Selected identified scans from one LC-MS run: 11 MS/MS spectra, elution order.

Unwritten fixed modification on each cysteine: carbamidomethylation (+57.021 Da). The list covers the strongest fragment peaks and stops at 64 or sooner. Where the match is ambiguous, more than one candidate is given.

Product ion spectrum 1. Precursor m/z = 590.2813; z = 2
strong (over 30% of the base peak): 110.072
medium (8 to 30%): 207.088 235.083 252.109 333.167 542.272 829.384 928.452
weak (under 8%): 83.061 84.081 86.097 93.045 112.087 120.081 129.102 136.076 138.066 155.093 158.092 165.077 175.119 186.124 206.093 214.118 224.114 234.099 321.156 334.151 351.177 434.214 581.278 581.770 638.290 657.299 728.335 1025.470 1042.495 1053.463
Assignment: HNVTADGFYR (very high, 99%)
Assigned peaks:
175.119 → y_1
542.272 → y_4
657.299 → y_5
728.335 → y_6
829.384 → y_7
928.452 → y_8
1042.495 → y_9
252.109 → b_2
351.177 → b_3
638.290 → b_6
158.092 → y_1-NH3
321.156 → y_2-NH3
1025.470 → y_9-NH3
234.099 → b_2-H2O
235.083 → b_2-NH3
333.167 → b_3-H2O
334.151 → b_3-NH3
434.214 → b_4-H2O
224.114 → a_2
581.278 → precursor-H2O++
581.770 → precursor-NH3++
186.124 → NV-CO internal
214.118 → NV internal
110.072 → Imm-H
112.087 → Imm-R-NH3
120.081 → Imm-F
136.076 → Imm-Y

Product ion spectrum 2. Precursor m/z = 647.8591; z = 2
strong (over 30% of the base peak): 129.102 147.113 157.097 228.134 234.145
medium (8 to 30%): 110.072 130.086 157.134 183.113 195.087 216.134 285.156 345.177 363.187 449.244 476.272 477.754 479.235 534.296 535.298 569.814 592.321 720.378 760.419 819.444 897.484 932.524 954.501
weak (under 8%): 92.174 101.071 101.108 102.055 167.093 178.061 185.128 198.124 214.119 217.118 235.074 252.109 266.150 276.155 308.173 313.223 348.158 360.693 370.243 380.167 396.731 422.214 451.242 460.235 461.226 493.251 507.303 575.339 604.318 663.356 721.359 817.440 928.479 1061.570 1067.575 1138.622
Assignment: GVAIGHNAVIESK (very high, 99%)
Assigned peaks:
147.113 → y_1
234.145 → y_2
363.187 → y_3
476.272 → y_4
575.339 → y_5
760.419 → y_7
897.484 → y_8
449.244 → y_8++
954.501 → y_9
477.754 → y_9++
1067.575 → y_10
534.296 → y_10++
1138.622 → y_11
569.814 → y_11++
157.097 → b_2
228.134 → b_3
535.298 → b_6
720.378 → b_8
360.693 → b_8++
819.444 → b_9
932.524 → b_10
1061.570 → b_11
130.086 → y_1-NH3
216.134 → y_2-H2O
217.118 → y_2-NH3
345.177 → y_3-H2O
129.102 → a_2
507.303 → a_6
157.134 → AI-CO internal
167.093 → GH-CO internal
185.128 → AI internal
195.087 → GH internal
252.109 → HN internal
285.156 → NAV internal
308.173 → IGH internal
380.167 → GHNA internal
422.214 → IGHN internal
101.108 → Imm-K
102.055 → Imm-E
110.072 → Imm-H

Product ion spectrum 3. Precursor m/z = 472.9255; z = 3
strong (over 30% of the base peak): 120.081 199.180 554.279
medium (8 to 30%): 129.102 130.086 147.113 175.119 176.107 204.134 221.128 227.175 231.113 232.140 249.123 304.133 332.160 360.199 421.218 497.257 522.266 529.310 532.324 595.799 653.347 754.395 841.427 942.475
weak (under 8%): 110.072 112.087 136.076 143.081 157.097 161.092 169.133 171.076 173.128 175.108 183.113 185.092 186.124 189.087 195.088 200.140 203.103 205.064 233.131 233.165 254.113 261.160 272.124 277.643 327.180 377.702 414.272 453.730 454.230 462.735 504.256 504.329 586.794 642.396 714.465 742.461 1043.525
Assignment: IIFTTSTVGHQGR (very high, 99%)
Assigned peaks:
175.119 → y_1
232.140 → y_2
360.199 → y_3
497.257 → y_4
554.279 → y_5
277.643 → y_5++
653.347 → y_6
327.180 → y_6++
754.395 → y_7
377.702 → y_7++
841.427 → y_8
421.218 → y_8++
942.475 → y_9
1043.525 → y_10
522.266 → y_10++
595.799 → y_11++
227.175 → b_2
462.735 → y_9-H2O++
586.794 → y_11-H2O++
199.180 → a_2
129.102 → VG-CO internal
157.097 → VG internal
161.092 → TS-CO internal
171.076 → TS-H2O internal
175.108 → TT-CO internal
185.092 → TT-H2O internal
189.087 → TS internal
195.088 → GH internal
203.103 → TT internal
221.128 → FT-CO internal
231.113 → FT-H2O internal
233.165 → IF-CO internal
249.123 → FT internal
261.160 → IF internal
110.072 → Imm-H
112.087 → Imm-R-NH3
120.081 → Imm-F

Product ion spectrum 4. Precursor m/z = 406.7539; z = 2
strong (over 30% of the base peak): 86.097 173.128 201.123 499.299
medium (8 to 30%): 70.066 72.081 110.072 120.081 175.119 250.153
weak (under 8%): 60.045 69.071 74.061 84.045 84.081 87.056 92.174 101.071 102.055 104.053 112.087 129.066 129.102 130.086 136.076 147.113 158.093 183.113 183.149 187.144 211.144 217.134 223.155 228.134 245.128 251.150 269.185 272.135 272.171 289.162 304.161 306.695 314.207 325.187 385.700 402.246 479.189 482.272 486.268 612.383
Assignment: SLIPLNR (very high, 99%)
Assigned peaks:
175.119 → y_1
289.162 → y_2
402.246 → y_3
499.299 → y_4
250.153 → y_4++
612.383 → y_5
306.695 → y_5++
201.123 → b_2
314.207 → b_3
158.093 → y_1-NH3
272.135 → y_2-NH3
482.272 → y_4-NH3
183.113 → b_2-H2O
60.045 → a_1
173.128 → a_2
183.149 → IP-CO internal
211.144 → IP internal
228.134 → LN internal
325.187 → PLN internal
70.066 → Imm-P
86.097 → Imm-L/I
87.056 → Imm-N
112.087 → Imm-R-NH3

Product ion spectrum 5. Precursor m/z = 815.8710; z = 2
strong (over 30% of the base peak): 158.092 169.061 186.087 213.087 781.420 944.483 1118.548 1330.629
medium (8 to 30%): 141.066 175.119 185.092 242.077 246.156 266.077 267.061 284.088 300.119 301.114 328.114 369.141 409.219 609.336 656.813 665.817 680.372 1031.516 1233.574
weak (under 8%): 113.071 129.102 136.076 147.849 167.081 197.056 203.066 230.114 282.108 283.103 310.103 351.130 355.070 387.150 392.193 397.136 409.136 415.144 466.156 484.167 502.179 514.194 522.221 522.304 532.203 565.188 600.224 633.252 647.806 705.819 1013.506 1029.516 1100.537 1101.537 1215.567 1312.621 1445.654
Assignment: NADPDSSYTASLYAR (very high, 99%)
Assigned peaks:
175.119 → y_1
246.156 → y_2
409.219 → y_3
522.304 → y_4
609.336 → y_5
680.372 → y_6
781.420 → y_7
944.483 → y_8
1031.516 → y_9
1118.548 → y_10
1233.574 → y_11
1330.629 → y_12
665.817 → y_12++
1445.654 → y_13
186.087 → b_2
301.114 → b_3
600.224 → b_6
392.193 → y_3-NH3
1013.506 → y_9-H2O
1100.537 → y_10-H2O
1215.567 → y_11-H2O
1312.621 → y_12-H2O
656.813 → y_12-H2O++
169.061 → b_2-NH3
283.103 → b_3-H2O
284.088 → b_3-NH3
158.092 → a_2
185.092 → DP-CO internal
203.066 → DS internal
213.087 → DP internal
282.108 → PDS-H2O internal
300.119 → PDS internal
328.114 → DPD internal
387.150 → PDSS internal
415.144 → DPDS internal
136.076 → Imm-Y
1101.537 → y_10-H2O M+1

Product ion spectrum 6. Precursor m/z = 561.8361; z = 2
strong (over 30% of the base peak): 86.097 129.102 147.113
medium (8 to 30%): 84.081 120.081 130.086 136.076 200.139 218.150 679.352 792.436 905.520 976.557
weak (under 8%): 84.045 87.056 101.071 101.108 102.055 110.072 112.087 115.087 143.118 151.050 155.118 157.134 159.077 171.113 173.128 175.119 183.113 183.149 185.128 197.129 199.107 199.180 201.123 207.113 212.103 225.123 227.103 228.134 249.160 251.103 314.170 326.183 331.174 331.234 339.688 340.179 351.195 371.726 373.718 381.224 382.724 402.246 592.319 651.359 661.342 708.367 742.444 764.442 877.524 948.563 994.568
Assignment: (pyro)-QLRPNSLLAK (very high, 99%)
Assigned peaks:
147.113 → y_1
218.150 → y_2
331.234 → y_3
742.444 → y_7
371.726 → y_7++
225.123 → b_2
381.224 → b_3
592.319 → b_5
679.352 → b_6
340.179 → b_6++
792.436 → b_7
905.520 → b_8
976.557 → b_9
129.102 → y_1-H2O
130.086 → y_1-NH3
200.139 → y_2-H2O
201.123 → y_2-NH3
207.113 → b_2-H2O
661.342 → b_6-H2O
331.174 → b_6-H2O++
84.045 → a_1
197.129 → a_2
651.359 → a_6
764.442 → a_7
877.524 → a_8
948.563 → a_9
157.134 → LA-CO internal
185.128 → LA internal
212.103 → PN internal
84.081 → Imm-K-NH3
86.097 → Imm-L/I
87.056 → Imm-N
101.071 → Imm-Q
101.108 → Imm-K
112.087 → Imm-R-NH3

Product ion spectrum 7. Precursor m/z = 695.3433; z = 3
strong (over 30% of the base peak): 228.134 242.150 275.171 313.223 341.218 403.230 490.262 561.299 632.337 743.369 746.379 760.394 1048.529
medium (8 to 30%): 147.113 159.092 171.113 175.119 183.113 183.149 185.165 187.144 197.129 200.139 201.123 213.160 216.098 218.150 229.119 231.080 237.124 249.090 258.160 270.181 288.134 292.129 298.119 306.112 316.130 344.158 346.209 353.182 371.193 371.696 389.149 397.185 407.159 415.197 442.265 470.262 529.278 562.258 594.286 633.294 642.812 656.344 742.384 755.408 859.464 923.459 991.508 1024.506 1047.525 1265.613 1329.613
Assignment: AGLVEWVSAM(ox)TYQAASGAGAK (very high, 99%)
Assigned peaks:
147.113 → y_1
218.150 → y_2
275.171 → y_3
346.209 → y_4
403.230 → y_5
490.262 → y_6
561.299 → y_7
632.337 → y_8
760.394 → y_9
923.459 → y_10
1024.506 → y_11
1329.613 → y_14
242.150 → b_3
341.218 → b_4
470.262 → b_5
656.344 → b_6
755.408 → b_7
200.139 → y_2-H2O
201.123 → y_2-NH3
237.124 → y_6-NH3++
742.384 → y_9-H2O
743.369 → y_9-NH3
371.696 → y_9-H2O++
1265.613 → y_14-CH4SO
313.223 → a_4
442.265 → a_5
171.113 → GL internal
185.165 → LV-CO internal
213.160 → LV internal
216.098 → ASG internal
229.119 → VE internal
231.080 → M(ox)T-H2O internal
249.090 → M(ox)T internal
270.181 → GLV internal
288.134 → EW-CO internal
292.129 → YQ internal
298.119 → EW-H2O internal
306.112 → SAM(ox) internal
316.130 → EW internal
397.185 → VEW-H2O internal
407.159 → SAM(ox)T internal
415.197 → VEW internal
159.092 → Imm-W

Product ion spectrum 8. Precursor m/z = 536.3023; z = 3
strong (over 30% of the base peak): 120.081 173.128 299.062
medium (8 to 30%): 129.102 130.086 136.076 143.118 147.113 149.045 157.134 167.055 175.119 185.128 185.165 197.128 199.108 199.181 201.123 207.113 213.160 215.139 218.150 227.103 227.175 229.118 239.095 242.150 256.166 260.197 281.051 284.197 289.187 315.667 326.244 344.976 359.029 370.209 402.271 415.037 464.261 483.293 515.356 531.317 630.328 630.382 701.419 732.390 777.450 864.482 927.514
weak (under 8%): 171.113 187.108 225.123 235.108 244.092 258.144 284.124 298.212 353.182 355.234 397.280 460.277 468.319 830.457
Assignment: IQQLM(ox)LSFDLLAAK (very high, 99%)
Assigned peaks:
147.113 → y_1
218.150 → y_2
289.187 → y_3
402.271 → y_4
515.356 → y_5
630.382 → y_6
777.450 → y_7
864.482 → y_8
242.150 → b_2
370.209 → b_3
483.293 → b_4
630.328 → b_5
129.102 → y_1-H2O
130.086 → y_1-NH3
201.123 → y_2-NH3
225.123 → b_2-NH3
353.182 → b_3-NH3
256.166 → LAA internal
298.212 → LLA internal
120.081 → Imm-F
Apparently also in the isolation window: ILVLVAAPEGIAALEK (3+, m/z 536.33): b_2 227.175, b_3 326.244, y_4 460.277, y_5 531.317, y_7 701.419, y_8 830.457, y_9 927.514

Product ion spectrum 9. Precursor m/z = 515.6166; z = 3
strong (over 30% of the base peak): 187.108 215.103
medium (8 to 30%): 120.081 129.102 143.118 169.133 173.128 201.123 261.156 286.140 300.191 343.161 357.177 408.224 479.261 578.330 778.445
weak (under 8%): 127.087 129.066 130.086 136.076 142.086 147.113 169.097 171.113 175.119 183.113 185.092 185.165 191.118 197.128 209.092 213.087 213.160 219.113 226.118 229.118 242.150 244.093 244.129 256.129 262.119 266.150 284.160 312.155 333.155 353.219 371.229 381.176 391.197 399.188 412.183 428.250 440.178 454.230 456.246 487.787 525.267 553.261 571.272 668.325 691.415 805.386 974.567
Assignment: DVAGIDPVSLVAFNK (very high, 99%)
Assigned peaks:
147.113 → y_1
261.156 → y_2
408.224 → y_3
479.261 → y_4
578.330 → y_5
691.415 → y_6
778.445 → y_7
974.567 → y_9
487.787 → y_9++
215.103 → b_2
286.140 → b_3
343.161 → b_4
456.246 → b_5
571.272 → b_6
668.325 → b_7
129.102 → y_1-H2O
130.086 → y_1-NH3
244.129 → y_2-NH3
391.197 → y_3-NH3
553.261 → b_6-H2O
187.108 → a_2
428.250 → a_5
129.066 → AG internal
143.118 → VA-CO internal
169.133 → PV-CO internal
171.113 → VA internal
173.128 → SL-CO internal
183.113 → SL-H2O internal
185.092 → DP-CO internal
185.165 → LV-CO internal
191.118 → AF-CO internal
197.128 → PV internal
201.123 → SL internal
213.087 → DP internal
213.160 → LV internal
219.113 → AF internal
229.118 → ID internal
242.150 → AGI internal
262.119 → FN internal
266.150 → PVS-H2O internal
284.160 → PVS internal
300.191 → VSL internal
312.155 → DPV internal
333.155 → AFN internal
357.177 → AGID internal
371.229 → SLVA internal
399.188 → DPVS internal
120.081 → Imm-F

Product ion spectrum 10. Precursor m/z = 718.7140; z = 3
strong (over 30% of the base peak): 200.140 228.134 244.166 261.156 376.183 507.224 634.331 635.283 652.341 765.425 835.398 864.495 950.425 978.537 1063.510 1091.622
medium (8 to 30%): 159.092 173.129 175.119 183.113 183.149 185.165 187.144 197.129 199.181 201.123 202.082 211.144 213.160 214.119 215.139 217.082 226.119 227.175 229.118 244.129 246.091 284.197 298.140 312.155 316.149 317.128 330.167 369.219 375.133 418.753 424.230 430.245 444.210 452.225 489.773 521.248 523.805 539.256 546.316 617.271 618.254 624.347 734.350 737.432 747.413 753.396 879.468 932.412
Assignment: SNLHSLLVNIIDTVQMDNK (very high, 99%)
Assigned peaks:
261.156 → y_2
376.183 → y_3
507.224 → y_4
635.283 → y_5
734.350 → y_6
835.398 → y_7
950.425 → y_8
1063.510 → y_9
202.082 → b_2
452.225 → b_4
539.256 → b_5
652.341 → b_6
765.425 → b_7
864.495 → b_8
978.537 → b_9
489.773 → b_9++
1091.622 → b_10
546.316 → b_10++
244.129 → y_2-NH3
617.271 → y_5-H2O
618.254 → y_5-NH3
932.412 → y_8-H2O
298.140 → b_3-NH3
521.248 → b_5-H2O
634.331 → b_6-H2O
747.413 → b_7-H2O
424.230 → a_4
624.347 → a_6
737.432 → a_7
173.129 → SL-CO internal
183.113 → SL-H2O internal
185.165 → LV-CO internal
199.181 → LL-CO internal
200.140 → NL-CO internal
201.123 → SL internal
213.160 → LV internal
214.119 → VN internal
217.082 → DT internal
227.175 → LL internal
228.134 → NL internal
229.118 → ID internal
312.155 → IDT-H2O internal
316.149 → DTV internal
330.167 → IDT internal
375.133 → QMD internal
444.210 → DTVQ internal

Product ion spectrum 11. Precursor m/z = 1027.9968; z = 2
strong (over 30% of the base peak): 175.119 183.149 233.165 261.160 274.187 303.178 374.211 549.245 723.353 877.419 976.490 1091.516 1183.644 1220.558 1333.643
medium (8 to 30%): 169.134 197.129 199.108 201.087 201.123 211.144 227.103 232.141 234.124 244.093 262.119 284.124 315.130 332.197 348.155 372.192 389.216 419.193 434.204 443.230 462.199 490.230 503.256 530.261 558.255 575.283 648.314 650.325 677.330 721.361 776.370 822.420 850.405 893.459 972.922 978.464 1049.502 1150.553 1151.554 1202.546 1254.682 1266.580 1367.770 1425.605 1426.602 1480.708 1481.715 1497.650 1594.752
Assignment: FIAENFLEDVTQVCDVR (very high, 99%)
Assigned peaks:
175.119 → y_1
274.187 → y_2
389.216 → y_3
549.245 → y_4
648.314 → y_5
776.370 → y_6
877.419 → y_7
976.490 → y_8
1091.516 → y_9
1220.558 → y_10
1333.643 → y_11
1480.708 → y_12
1594.752 → y_13
261.160 → b_2
332.197 → b_3
575.283 → b_5
1202.546 → y_10-H2O
443.230 → b_4-H2O
558.255 → b_5-NH3
233.165 → a_2
201.087 → AE internal
201.123 → VT internal
234.124 → NF-CO internal
244.093 → EN internal
262.119 → NF internal
315.130 → AEN internal
462.199 → AENF internal
1481.715 → y_12 M+1

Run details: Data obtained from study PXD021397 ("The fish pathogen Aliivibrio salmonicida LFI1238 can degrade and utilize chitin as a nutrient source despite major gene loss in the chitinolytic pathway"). The sample originates from Aliivibrio salmonicida LFI1238. Sample conditions: strain: LFI1238; medium: minimal medium with 1% beta-chitin as sole carbon source; time: mid-exponential phase. Peptides were produced with trypsin as the protease. Mass spectrometer Q Exactive, fragmentation HCD.